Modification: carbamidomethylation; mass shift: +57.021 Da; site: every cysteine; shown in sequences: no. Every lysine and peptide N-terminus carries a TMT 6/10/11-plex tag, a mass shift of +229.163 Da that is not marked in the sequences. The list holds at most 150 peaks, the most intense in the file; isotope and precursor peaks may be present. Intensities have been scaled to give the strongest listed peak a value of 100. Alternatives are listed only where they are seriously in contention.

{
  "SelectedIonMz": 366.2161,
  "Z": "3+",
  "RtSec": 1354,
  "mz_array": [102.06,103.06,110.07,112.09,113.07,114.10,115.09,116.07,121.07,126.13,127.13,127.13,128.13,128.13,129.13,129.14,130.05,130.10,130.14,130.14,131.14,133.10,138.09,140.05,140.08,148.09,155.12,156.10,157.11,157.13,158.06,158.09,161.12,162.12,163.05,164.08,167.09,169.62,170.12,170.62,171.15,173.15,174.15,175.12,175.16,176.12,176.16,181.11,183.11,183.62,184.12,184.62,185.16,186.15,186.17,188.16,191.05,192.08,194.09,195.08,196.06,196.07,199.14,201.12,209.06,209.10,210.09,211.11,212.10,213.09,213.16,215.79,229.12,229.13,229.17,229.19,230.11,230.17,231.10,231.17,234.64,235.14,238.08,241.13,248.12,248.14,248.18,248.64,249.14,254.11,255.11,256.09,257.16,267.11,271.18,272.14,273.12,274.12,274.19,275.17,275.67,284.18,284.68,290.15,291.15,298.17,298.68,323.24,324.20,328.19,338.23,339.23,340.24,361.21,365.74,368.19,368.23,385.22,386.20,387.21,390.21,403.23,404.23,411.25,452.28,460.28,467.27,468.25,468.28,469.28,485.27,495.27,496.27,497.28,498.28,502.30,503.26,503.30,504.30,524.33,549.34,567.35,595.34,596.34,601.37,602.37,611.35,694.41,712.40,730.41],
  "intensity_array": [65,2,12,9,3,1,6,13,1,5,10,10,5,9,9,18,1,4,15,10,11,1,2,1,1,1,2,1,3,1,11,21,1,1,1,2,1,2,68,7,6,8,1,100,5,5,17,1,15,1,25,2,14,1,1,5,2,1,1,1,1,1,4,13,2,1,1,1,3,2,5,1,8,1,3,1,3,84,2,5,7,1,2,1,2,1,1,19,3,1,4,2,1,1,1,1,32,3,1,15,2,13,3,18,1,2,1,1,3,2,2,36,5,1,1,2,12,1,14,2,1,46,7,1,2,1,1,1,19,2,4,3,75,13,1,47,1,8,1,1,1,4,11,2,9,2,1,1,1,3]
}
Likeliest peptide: HEVVLDR
Reliability: 99%
Close rivals: none
Modifications: only the fixed ones; Mass error: +2.3 ppm; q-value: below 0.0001; Order taken from the database: none
Annotated peaks: 175.12 = y1; 290.15 = y2; 403.23 = y3; 502.30 = y4; 601.37 = y5; 730.41 = y6; 184.12 = b1^2+; 496.27 = b2; 248.64 = b2^2+; 595.34 = b3; 298.17 = b3^2+; 694.41 = b4; 157.11 = y1-H2O; 158.09 = y1-NH3; 272.14 = y2-H2O; 273.12 = y2-NH3; 385.22 = y3-H2O; 386.20 = y3-NH3; 485.27 = y4-NH3; 712.40 = y6-H2O; 339.23 = a1; 468.28 = a2; 567.35 = a3; 171.15 = internal-VV-CO; 185.16 = internal-VL-CO; 199.14 = internal-VV; 201.12 = internal-EV-CO; 211.11 = internal-EV-H2O; 213.16 = internal-VL; 229.12 = internal-EV; 328.19 = internal-EVV; 102.06 = Imm-E; 110.07 = Imm-H; 112.09 = Imm-R-NH3; 230.17 = tag ion; 126.13 = reporter; 127.13 = reporter; 127.13 = reporter; 128.13 = reporter; 128.13 = reporter; 129.13 = reporter; 129.14 = reporter; 130.14 = reporter; 130.14 = reporter; 131.14 = reporter; 103.06 = Imm-E 13C; 176.12 = y1 13C; 184.62 = b1^2+ 13C; 186.17 = internal-VL-CO 13C; 231.17 = tag ion 13C; 249.14 = b2^2+ 13C; 274.12 = y2-NH3 13C; 291.15 = y2 13C; 298.68 = b3^2+ 13C; 340.24 = a1 13C; 387.21 = y3-NH3 13C; 404.23 = y3 13C; 469.28 = a2 13C; 497.28 = b2 13C; 498.28 = b2 13C2; 503.30 = y4 13C; 504.30 = y4 13C2; 596.34 = b3 13C; 602.37 = y5 13C

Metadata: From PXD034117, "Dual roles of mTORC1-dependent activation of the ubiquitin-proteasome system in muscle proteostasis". This one is from Mus musculus. Sample details: material: skeletal muscle. Digested with trypsin. The spectra were recorded on Q Exactive HF.